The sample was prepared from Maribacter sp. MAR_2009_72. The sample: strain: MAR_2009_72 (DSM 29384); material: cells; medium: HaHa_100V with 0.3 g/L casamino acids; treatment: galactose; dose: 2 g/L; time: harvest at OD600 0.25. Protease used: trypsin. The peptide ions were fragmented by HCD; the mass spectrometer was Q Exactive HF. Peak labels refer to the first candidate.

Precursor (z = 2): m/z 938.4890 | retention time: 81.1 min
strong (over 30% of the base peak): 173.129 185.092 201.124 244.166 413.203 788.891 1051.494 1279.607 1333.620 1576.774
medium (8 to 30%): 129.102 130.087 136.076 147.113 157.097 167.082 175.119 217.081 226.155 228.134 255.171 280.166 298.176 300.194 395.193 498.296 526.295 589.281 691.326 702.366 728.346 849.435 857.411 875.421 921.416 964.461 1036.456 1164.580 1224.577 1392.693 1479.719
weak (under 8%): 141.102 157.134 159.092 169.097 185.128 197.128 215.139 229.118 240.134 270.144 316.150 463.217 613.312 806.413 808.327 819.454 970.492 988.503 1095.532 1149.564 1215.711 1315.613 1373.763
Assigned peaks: no ion series assigned
Candidates, best first: no confident match
Neutral mass: 1874.963 Da